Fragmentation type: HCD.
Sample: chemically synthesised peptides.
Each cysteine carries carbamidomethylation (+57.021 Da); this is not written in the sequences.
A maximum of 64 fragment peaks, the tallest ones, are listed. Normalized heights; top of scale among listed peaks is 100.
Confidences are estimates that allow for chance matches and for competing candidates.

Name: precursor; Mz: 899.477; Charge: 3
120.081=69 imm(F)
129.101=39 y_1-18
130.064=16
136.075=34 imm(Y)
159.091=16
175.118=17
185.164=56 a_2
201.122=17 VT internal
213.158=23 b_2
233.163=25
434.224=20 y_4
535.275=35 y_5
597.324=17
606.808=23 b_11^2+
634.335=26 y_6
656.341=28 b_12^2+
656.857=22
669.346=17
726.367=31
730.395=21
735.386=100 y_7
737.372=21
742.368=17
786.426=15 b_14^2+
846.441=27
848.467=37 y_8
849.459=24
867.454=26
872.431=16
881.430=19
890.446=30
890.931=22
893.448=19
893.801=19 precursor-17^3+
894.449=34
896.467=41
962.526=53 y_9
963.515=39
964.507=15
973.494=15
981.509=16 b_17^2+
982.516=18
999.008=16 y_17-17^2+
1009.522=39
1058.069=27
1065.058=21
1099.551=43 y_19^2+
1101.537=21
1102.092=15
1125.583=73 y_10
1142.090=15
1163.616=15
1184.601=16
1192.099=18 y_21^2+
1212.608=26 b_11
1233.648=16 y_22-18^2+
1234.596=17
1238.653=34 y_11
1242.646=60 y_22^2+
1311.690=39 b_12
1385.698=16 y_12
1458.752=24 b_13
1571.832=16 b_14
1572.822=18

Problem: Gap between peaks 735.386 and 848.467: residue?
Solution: Observed 113.081, residue mass 113.084, matched to leucine or isoleucine (L/I).

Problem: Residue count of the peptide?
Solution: 24 residues.

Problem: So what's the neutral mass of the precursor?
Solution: Subtract 1.00728 from the m/z and multiply the result by 3: 2695.409 Da.

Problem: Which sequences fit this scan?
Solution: LVTNAALDREEVFLYNITVTATDK (99%)